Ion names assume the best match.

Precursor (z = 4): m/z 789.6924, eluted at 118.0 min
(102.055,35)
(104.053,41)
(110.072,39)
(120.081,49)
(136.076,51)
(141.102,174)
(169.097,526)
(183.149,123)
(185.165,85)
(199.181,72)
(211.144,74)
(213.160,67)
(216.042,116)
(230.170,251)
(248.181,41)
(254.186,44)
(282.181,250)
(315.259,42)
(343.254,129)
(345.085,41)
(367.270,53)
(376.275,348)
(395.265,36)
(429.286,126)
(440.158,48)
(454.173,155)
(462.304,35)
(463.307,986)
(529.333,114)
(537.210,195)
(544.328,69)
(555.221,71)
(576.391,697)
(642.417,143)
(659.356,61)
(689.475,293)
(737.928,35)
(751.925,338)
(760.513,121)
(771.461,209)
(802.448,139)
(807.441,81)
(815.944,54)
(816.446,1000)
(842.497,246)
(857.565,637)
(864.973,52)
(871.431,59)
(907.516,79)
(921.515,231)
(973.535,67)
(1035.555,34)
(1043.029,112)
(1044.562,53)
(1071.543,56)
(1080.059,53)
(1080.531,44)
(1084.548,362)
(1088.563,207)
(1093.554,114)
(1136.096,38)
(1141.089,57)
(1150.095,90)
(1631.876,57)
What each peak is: 102.055 (imm(E)); 104.053 (imm(M)); 136.076 (imm(Y)); 141.102 (internal PA-28); 169.097 (internal PA); 183.149 (internal PI-28); 211.144 (internal PI); 216.042 (imm(Y(ph))); 230.170 (tag ion); 282.181 (internal LPA); 315.259 (a1); 343.254 (b1); 345.085 (internal Y[Phospho]T); 376.275 (y1); 395.265 (internal LPAI); 429.286 (y6^2); 454.173 (internal PIY[Phospho]); 463.307 (y2); 529.333 (b2); 544.328 (internal GK[TMT6plex]E); 555.221 (internal PIY[Phospho]T); 576.391 (y3); 642.417 (b3); 659.356 (internal DGK[TMT6plex]E); 689.475 (y4); 751.925 (b9^2); 760.513 (y5); 771.461 (b4); 807.441 (b10-18^2); 816.446 (b10^2); 842.497 (b5); 857.565 (y6); 864.973 (b11^2); 921.515 (b12^2); 973.535 (b6); 1043.029 (b13^2); 1084.548 (b14-18^2); 1088.563 (b7); 1093.554 (b14^2); 1141.089 (b15-18^2); 1150.095 (b15^2); 1631.876 (b10)
Top hit: [TMT6plex]-LWLEAMDGK[TMT6plex]EPIY[Phospho]TLPAIISK[TMT6plex]
Est. probability: 0.99
Could also be: none close
PTMs: a TMT 6/10/11-plex tag on the N-terminus, a TMT 6/10/11-plex tag on K9, phosphorylation on Y13 and a TMT 6/10/11-plex tag on K21
Molecular formula: C136[13C]12H239N27[15N]3O40PS
Share of listed intensity explained: 87%
Bonds covered: 19 of 20
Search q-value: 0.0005
Precursor neutral mass: 3154.740 Da
Order not fixed by the main ion series: G8-K9

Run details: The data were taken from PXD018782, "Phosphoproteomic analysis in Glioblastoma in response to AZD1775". The sample analysed here came from Homo sapiens. Experimental condition: strain: patient-derived xenograft line GBM84; material: glioblastoma xenograft tumour tissue; health: glioblastoma; method: TMT10plex labelling. Protease: trypsin. Dissociation method: HCD.